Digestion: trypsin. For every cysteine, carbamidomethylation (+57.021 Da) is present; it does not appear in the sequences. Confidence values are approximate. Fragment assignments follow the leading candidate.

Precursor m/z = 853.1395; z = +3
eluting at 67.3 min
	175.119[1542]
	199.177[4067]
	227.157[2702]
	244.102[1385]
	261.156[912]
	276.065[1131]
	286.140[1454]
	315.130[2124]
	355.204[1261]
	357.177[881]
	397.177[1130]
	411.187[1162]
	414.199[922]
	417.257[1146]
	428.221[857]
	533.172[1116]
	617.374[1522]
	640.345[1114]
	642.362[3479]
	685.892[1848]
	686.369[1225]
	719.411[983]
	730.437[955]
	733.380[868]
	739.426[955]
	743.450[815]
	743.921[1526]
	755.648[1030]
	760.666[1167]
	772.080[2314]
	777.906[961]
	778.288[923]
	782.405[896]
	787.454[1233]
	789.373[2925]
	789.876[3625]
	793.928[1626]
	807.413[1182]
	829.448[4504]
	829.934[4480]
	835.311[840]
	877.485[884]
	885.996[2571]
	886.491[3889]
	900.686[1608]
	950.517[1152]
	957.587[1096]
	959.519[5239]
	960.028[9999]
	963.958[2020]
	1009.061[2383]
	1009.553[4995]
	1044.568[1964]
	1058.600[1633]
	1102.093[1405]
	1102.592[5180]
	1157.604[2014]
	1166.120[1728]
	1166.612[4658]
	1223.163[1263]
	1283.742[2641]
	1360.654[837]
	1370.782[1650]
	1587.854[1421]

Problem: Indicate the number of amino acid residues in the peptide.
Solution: 24 residues long.

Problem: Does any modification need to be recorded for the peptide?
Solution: The answer is no.

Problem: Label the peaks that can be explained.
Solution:
y1 +R	175.119
y3 +NK	417.257
y5 +TV	617.374
y9	957.587
y12 +PQT	1283.742
y13 +S	1370.782
y13++	685.892
y15++ +TD	793.928
y16++ +A	829.448
y17++ +L	885.996
y18++ +F	959.519
y19++ +V	1009.061
y20++ +A	1044.568
y21++ +D	1102.093
y22++ +Q	1166.120
y17-NH3++	877.485
y18-H2O++	950.517
y22-NH3++	1157.604
internal DAV	286.140
internal QDA	315.130
internal LQD	357.177
internal QDAV	414.199
y17++ 13C	886.491
y18++ 13C	960.028
y22++ 13C	1166.612

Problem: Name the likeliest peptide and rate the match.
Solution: ILQDAVFLATDSPQTGGILTVNKR
ID confidence: 99%

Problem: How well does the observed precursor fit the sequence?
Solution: Calc. m/z 853.1377, error +2.2 ppm.

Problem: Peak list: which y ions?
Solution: y1, y3, y5, y9, y12, y13, y15, y16, y17, y18, y19, y20, y21 and y22.